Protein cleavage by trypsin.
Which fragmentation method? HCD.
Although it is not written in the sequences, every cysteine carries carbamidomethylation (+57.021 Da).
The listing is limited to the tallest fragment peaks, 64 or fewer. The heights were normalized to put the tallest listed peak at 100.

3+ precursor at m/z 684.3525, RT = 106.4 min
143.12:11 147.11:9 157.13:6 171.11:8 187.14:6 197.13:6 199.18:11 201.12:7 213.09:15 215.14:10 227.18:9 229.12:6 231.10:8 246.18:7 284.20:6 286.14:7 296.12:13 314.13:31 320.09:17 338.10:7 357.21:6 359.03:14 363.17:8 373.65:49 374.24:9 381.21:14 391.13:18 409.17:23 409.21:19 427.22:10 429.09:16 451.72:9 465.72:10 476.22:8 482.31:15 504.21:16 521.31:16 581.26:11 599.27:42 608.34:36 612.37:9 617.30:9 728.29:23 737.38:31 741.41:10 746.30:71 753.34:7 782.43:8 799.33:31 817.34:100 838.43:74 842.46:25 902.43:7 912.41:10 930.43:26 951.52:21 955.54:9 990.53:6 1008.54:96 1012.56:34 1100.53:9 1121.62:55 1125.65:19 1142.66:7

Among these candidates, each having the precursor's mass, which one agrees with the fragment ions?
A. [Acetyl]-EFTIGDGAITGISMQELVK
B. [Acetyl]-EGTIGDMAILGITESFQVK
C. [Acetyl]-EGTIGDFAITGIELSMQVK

Which one? B, [Acetyl]-EGTIGDMAILGITESFQVK. Series b and y, matched ions: 2 for A, 14 for B and 3 for C.

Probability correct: 0.99
Peak labels: 147.11 = y1+ | 246.18 = y2+ | 374.24 = y3+ | 521.31 = y4+ | 608.34 = y5+ | 737.38 = y6+ | 838.43 = y7+ | 951.52 = y8+ | 1008.54 = y9+ | 1121.62 = y10+ | 746.30 = b7+ | 817.34 = b8+ | 930.43 = b9+ | 1100.53 = b11+ | 357.21 = y3-NH3+ | 990.53 = y9-H2O+ | 728.29 = b7-H2O+ | 799.33 = b8-H2O+ | 912.41 = b9-H2O+ | 902.43 = a9+ | 143.12 = IG-CO internal | 171.11 = IG internal | 187.14 = TI-CO internal | 197.13 = TI-H2O internal | 199.18 = IL-CO internal | 213.09 = TE-H2O internal | 215.14 = TI internal | 227.18 = IL internal | 231.10 = TE internal | 284.20 = ILG internal | 286.14 = IGD internal | 363.17 = SFQ internal